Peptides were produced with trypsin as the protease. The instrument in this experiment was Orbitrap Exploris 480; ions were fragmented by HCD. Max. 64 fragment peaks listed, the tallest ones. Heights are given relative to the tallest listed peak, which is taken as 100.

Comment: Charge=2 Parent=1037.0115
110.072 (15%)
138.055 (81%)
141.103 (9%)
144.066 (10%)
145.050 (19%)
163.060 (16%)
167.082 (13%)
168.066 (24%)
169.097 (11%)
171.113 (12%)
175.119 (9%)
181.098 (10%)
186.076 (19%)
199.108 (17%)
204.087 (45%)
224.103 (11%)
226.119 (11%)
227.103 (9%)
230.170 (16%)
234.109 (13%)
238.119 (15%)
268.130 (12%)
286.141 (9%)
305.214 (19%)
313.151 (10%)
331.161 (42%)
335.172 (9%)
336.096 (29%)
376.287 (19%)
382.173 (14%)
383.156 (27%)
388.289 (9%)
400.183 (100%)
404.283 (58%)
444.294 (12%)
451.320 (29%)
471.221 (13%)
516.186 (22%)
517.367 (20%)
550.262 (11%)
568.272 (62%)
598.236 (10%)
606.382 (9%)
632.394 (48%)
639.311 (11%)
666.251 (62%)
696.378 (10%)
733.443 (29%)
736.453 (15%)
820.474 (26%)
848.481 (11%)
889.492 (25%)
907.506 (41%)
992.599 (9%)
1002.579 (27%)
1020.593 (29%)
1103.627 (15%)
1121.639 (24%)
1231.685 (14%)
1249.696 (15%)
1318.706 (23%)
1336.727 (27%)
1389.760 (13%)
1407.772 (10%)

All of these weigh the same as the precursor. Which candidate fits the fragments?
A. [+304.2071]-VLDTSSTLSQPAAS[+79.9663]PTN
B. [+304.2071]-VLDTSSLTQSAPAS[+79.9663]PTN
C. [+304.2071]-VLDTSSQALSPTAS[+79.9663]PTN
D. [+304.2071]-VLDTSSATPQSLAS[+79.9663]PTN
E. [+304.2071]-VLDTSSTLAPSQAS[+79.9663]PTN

It's B: [+304.2071]-VLDTSSLTQSAPAS[+79.9663]PTN. Series b and y, matched ions: 10 for A, 14 for B, 8 for C, 8 for D and 9 for E.

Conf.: near certain, 99%
Marked peaks:
m/z 400.183: y4-H3PO4
m/z 568.272: y6-H3PO4
m/z 666.251: y6
m/z 404.283: b1
m/z 632.394: b3
m/z 331.161: y3
m/z 907.506: b6
m/z 336.096: internal PAS[+79.9663]
m/z 733.443: b4
m/z 1020.593: b7
m/z 1336.727: b10
m/z 1002.579: b7-H2O
m/z 820.474: b5
m/z 889.492: b6-H2O
m/z 1121.639: b8
m/z 517.367: b2
m/z 305.214: cleaved tag
m/z 376.287: a1
m/z 199.108: internal PT
m/z 1249.696: b9
m/z 1103.627: b8-H2O
m/z 1231.685: b9-H2O
m/z 471.221: y5-H3PO4
m/z 1389.760: b11-H2O
m/z 234.109: y2
m/z 171.113: internal PT-CO
m/z 639.311: y7-H3PO4
m/z 169.097: internal AP
m/z 313.151: y3-H2O
m/z 181.098: internal PT-H2O
m/z 1407.772: b11
m/z 141.103: internal AP-CO
m/z 992.599: a7